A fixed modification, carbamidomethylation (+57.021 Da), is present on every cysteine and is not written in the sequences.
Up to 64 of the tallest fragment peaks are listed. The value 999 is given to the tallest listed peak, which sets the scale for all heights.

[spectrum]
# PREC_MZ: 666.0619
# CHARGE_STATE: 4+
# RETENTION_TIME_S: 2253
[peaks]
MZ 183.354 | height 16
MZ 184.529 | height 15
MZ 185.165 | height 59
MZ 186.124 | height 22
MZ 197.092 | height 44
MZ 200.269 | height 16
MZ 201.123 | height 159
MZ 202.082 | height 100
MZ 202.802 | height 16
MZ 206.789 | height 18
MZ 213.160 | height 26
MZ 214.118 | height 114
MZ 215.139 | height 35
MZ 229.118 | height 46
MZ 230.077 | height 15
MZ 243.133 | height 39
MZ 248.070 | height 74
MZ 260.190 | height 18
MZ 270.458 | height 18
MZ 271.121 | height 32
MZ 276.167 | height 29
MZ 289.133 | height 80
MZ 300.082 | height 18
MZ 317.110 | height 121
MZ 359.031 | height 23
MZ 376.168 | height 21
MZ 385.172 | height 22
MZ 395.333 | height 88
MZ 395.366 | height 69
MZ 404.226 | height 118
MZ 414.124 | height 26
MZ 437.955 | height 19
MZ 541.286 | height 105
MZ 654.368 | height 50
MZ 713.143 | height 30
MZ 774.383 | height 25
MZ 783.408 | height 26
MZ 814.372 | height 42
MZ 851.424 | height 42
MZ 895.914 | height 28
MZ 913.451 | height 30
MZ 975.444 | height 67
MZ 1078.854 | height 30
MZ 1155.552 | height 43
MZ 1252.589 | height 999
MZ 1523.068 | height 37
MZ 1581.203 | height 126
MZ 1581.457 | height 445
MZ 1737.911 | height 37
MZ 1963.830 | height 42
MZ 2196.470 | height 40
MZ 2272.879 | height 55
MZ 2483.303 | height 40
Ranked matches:
1) VNSNDIDLYSCKPNEEELHQTR | 90%
Mods: only the fixed ones | Calculated mass: 2660.2137 Da | Mass error: +1.8 ppm | Cleavages seen: 10 of 21 | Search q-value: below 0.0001 | Observed mass: 2660.218 Da
Peak identities: 1252.59 is y10, 201.12 is int. DI-CO, 317.11 is int. SND, 404.23 is y3, 214.12 is b2, 541.29 is y4, 202.08 is int. NS, 289.13 is int. CK, 248.07 is int. SC, 654.37 is y5, 229.12 is int. DI, 197.09 is b2-NH3, 1155.55 is y9, 814.37 is y13^2+, 243.13 is int. EL, 215.14 is int. EL-CO, 276.17 is y2, 895.91 is y14^2+, 783.41 is y6, 186.12 is a2, 376.17 is int. SCK, 230.08 is int. ND

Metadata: Organism of origin: Schistosoma mansoni. Sample details: material: esophageal fragment; time: adult, 45 days after mouse infection. The digesting enzyme was trypsin.